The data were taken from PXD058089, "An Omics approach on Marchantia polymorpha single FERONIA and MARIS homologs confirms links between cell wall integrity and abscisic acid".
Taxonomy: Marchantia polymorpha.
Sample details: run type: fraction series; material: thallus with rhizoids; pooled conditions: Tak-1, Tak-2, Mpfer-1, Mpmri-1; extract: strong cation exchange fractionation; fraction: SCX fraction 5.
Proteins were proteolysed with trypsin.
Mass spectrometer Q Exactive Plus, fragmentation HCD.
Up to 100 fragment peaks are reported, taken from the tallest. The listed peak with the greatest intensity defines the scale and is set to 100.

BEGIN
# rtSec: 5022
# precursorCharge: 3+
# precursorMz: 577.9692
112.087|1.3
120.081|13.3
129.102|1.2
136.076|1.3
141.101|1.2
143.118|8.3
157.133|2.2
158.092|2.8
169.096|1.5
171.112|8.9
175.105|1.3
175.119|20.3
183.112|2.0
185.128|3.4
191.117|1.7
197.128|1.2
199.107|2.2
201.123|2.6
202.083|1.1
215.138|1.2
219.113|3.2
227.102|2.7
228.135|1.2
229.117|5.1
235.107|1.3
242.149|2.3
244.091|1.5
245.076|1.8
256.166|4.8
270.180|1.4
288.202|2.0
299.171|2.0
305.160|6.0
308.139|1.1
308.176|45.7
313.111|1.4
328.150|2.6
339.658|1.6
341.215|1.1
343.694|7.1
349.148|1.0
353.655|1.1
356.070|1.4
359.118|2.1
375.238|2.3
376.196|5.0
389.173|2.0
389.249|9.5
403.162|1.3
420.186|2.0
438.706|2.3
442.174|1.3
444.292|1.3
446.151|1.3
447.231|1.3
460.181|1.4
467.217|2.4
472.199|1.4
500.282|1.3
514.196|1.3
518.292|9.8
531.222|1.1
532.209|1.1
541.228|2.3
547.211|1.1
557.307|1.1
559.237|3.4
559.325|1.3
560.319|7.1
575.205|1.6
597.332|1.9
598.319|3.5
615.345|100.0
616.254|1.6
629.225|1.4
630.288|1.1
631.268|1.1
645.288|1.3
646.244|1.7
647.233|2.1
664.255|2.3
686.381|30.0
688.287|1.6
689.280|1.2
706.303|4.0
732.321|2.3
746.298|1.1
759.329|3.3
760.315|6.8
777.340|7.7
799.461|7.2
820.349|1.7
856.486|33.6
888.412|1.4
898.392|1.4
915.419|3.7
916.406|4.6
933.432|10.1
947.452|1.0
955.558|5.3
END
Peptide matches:
1. LDENSFAVGLAPETLR	0.99
Calculated mass: 1730.8839 Da
Error: +1.1 ppm
Bonds covered: 13 of 15
Protein: Riboflavin synthase (AXG93_3256s1560, A0A176VIZ5)
Protein's organism: Marchantia polymorpha
Neutral mass: 1730.886 Da
Peaks accounted for:
175.119: y(1)+
288.202: y(2)+
389.249: y(3)+
518.292: y(4)+
615.345: y(5)+
308.176: y(5)++
686.381: y(6)+
343.694: y(6)++
799.461: y(7)+
856.486: y(8)+
955.558: y(9)+
229.117: b(2)+
472.199: b(4)+
559.237: b(5)+
706.303: b(6)+
777.340: b(7)+
933.432: b(9)+
158.092: y(1)-NH3+
500.282: y(4)-H2O+
597.332: y(5)-H2O+
598.319: y(5)-NH3+
299.171: y(5)-H2O++
541.228: b(5)-H2O+
688.287: b(6)-H2O+
689.280: b(6)-NH3+
759.329: b(7)-H2O+
760.315: b(7)-NH3+
915.419: b(9)-H2O+
916.406: b(9)-NH3+
201.123: a(2)+
141.101: int(AP-CO)
143.118: int(AV-CO)
157.133: int(LA-CO)
169.096: int(AP)
171.112: int(AV)
185.128: int(LA)
191.117: int(FA-CO)
197.128: int(TL-H2O)
199.107: int(PE-CO)
202.083: int(NS)
215.138: int(TL)
219.113: int(FA)
227.102: int(PE)
228.135: int(AVG)
235.107: int(SF)
242.149: int(GLA)
244.091: int(EN)
245.076: int(DE)
270.180: int(VGL)
328.150: int(PET)
341.215: int(AVGL)
349.148: int(NSF)
359.118: int(DEN)
420.186: int(NSFA)
446.151: int(DENS)
112.087: immonium R-NH3
120.081: immonium F